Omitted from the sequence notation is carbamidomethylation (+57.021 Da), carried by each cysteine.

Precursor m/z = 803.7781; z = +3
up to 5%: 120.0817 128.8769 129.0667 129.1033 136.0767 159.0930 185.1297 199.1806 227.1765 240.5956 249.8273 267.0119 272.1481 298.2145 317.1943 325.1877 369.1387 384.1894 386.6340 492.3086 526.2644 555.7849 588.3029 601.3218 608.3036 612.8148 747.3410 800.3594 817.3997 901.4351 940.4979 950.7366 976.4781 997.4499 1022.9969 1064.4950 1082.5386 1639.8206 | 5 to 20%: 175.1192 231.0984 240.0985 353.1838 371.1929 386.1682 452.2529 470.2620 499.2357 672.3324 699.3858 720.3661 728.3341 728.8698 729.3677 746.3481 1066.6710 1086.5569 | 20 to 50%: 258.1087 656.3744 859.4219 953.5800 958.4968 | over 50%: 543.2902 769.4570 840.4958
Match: EQIVEM[Oxidation]LVQEQLLAILPEAAR
Reliability: 99%
Other possibilities: none close
Modifications: oxidation on M6
Precursor mass error: +5.8 ppm
Intensity explained: 73%
Backbone bonds with an ion: 15 of 20
Protein match: SCAN domain-containing protein 1 (SCAND1, P57086)
Position in protein: 145-165
Taxon: Homo sapiens
Precursor neutral mass: 2408.312 Da
Annotation:
175.1192: y(1)
317.1943: y(3)
543.2902: y(5)
272.1481: y(5)++
656.3744: y(6)
769.4570: y(7)
840.4958: y(8)
953.5800: y(9)
1066.6710: y(10)
258.1087: b(2)
371.1929: b(3)
470.2620: b(4)
746.3481: b(6)
859.4219: b(7)
958.4968: b(8)
1086.5569: b(9)
526.2644: y(5)-NH3
240.0985: b(2)-H2O
353.1838: b(3)-H2O
452.2529: b(4)-H2O
728.3341: b(6)-H2O
185.1297: int. LA
199.1806: int. LL-CO
227.1765: int. LL
298.2145: int. LLA
386.1682: int. QEQ

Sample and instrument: The biological material was derived from Homo sapiens. Proteins were digested with trypsin. The data were collected using HCD fragmentation.